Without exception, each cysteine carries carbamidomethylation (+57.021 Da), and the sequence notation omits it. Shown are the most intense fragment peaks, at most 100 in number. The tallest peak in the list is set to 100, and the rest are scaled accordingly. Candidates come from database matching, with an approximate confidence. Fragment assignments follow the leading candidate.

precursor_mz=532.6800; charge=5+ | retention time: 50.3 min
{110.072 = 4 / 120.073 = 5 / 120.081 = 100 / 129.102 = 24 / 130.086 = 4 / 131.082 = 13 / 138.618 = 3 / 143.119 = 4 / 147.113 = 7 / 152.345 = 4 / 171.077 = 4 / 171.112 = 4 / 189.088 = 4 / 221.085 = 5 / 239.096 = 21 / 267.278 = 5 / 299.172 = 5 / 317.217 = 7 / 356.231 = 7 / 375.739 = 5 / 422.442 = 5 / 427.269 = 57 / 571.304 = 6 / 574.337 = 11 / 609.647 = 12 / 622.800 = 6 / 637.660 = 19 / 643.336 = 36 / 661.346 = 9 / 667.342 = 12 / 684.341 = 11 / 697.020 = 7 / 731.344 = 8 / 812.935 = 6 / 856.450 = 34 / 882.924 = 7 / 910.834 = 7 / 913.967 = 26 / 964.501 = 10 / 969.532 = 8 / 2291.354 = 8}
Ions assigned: {"imm(F)": 120.081, "b5+": 427.269, "y16+++": 643.336, "y14++": 856.450, "y15++": 913.967, "y1-H2O+": 129.102, "y15+++": 609.647, "b6+": 574.337, "y16++": 964.501, "y8+": 969.532, "y1+": 147.113, "b4+": 356.231, "y3+": 317.217, "y13++": 812.935, "y14+++": 571.304, "int. AVGA": 299.172, "int. AV": 171.112, "int. AV-CO": 143.119, "imm(H)": 110.072, "y1-NH3+": 130.086}
Rank 1: KAVGAFSATDSFDHKKFFQMVGLK (confidence 0.90)
Modified residues: none
Formula: C123H187N31O33S
Precursor mass error: +0.3 ppm
Intensity explained: 69%
Bonds covered: 10 of 23
From protein: Parvalbumin alpha (PVALB, P20472)
Location: 14-37
Organism: Homo sapiens

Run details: In terms of species, the sample is from Homo sapiens. The proteins were cleaved with trypsin. Precursor fragmentation: HCD.